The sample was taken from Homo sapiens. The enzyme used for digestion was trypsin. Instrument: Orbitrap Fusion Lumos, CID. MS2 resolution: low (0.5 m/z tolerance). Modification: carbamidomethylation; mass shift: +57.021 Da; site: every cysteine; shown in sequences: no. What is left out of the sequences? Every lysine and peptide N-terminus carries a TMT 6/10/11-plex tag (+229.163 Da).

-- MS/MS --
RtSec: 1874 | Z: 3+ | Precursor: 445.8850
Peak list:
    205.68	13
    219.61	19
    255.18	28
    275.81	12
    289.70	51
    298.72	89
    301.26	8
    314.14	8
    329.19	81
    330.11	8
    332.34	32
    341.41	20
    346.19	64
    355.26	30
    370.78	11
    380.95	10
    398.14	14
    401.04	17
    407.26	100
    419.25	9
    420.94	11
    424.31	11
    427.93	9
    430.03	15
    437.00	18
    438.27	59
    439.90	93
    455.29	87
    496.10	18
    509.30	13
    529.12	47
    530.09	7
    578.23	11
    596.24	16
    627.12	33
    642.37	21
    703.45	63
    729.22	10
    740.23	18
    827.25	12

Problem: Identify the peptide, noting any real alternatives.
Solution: AHASLMS(+79.97)PGR
ID confidence: 0.99

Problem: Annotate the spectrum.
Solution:
b2²⁺: 219.61
b3²⁺: 255.18
b4²⁺: 298.72
b1: 301.26
y5²⁺: 314.14
y3: 329.19
b5-H2O²⁺ or y9³⁺: 346.19
b5²⁺: 355.26
y6²⁺: 370.78
y4-H3PO4: 398.14
b6²⁺: 420.94
b2: 438.27
precursor-H2O³⁺: 439.90
b7-H3PO4²⁺: 455.29
y4: 496.10
b3 or y9-H2O²⁺: 509.30
b4-H2O: 578.23
b4: 596.24
y5: 627.12
y6: 740.23
y7: 827.25